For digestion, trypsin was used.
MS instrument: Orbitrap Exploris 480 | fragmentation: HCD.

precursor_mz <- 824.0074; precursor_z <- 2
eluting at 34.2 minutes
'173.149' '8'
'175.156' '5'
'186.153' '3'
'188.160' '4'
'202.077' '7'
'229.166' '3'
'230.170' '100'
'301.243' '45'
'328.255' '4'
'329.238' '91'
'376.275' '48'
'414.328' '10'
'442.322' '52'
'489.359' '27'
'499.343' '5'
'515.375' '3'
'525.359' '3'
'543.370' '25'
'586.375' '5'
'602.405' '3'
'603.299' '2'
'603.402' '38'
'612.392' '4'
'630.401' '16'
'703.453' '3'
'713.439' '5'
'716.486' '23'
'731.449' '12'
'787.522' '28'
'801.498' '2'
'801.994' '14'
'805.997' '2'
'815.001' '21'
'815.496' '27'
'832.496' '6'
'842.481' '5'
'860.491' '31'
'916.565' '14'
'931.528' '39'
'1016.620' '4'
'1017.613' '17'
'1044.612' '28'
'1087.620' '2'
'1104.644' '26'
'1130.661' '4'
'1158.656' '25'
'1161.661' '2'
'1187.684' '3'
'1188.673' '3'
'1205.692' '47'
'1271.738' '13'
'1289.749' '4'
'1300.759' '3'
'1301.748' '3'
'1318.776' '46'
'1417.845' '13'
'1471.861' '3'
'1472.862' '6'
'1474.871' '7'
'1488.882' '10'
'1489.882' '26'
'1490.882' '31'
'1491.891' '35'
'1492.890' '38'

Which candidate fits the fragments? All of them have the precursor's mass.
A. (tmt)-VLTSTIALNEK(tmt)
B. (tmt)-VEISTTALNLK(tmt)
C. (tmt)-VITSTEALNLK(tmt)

C
Matched b and y ions per candidate: 12 for A, 12 for B and 20 for C.

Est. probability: 0.99
Marked peaks: 230.170 [whole tag], 329.238 [b1], 442.322 [b2], 376.275 [y1], 1205.692 [y9], 1318.776 [y10], 301.243 [a1], 931.528 [b7], 603.402 [y3], 860.491 [b6], 1044.612 [b8], 787.522 [y5], 815.496 [precursor-NH3 2+], 489.359 [y2], 1104.644 [y8], 543.370 [b3], 1158.656 [b9], 716.486 [y4], 815.001 [precursor-H2O 2+], 1017.613 [y7], 630.401 [b4], 916.565 [y6], 1271.738 [b10], 731.449 [b5], 414.328 [a2], 832.496 [a6], 586.375 [y3-NH3], 713.439 [b5-H2O], 842.481 [b6-H2O], 612.392 [b4-H2O], 1016.620 [a8], 1130.661 [a9], 1301.748 [y10-NH3], 1188.673 [y9-NH3], 602.405 [a4], 703.453 [a5], 1300.759 [y10-H2O], 515.375 [a3], 525.359 [b3-H2O], 1187.684 [y9-H2O], 1087.620 [y8-NH3]